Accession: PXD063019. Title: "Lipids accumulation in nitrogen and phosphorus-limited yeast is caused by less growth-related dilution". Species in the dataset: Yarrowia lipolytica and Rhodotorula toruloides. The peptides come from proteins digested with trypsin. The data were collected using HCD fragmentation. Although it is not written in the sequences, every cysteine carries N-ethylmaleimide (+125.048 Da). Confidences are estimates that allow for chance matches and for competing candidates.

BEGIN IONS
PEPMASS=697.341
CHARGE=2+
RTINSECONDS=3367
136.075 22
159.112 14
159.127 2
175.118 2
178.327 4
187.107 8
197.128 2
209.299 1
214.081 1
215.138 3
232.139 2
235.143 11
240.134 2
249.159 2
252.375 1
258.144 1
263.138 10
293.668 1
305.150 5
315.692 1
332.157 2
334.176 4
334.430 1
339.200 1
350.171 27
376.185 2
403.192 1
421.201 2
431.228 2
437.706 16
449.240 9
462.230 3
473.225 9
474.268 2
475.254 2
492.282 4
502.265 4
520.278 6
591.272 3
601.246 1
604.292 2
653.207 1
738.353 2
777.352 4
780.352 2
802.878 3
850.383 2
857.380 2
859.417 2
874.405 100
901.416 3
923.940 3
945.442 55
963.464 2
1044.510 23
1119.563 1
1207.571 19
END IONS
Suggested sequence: SVYVAPWETEGR
Probability correct: 99%
Elemental formula: C63H92N16O20
Explained intensity: 85%
Bonds covered: 9 of 11
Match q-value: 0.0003
Measured neutral mass: 1392.667 Da
Interpreted peaks:
* 175.12 = y1
* 232.14 = y2
* 462.23 = y4
* 591.27 = y5
* 777.35 = y6
* 874.41 = y7
* 437.71 = y7++
* 945.44 = y8
* 473.23 = y8++
* 1044.51 = y9
* 1207.57 = y10
* 604.29 = y10++
* 187.11 = b2
* 350.17 = b3
* 449.24 = b4
* 520.28 = b5
* 857.38 = y7-NH3
* 332.16 = b3-H2O
* 431.23 = b4-H2O
* 502.27 = b5-H2O
* 159.11 = a2
* 492.28 = a5
* 235.14 = int VY-CO
* 263.14 = int VY
* 334.18 = int YVA
* 136.08 = imm(Y)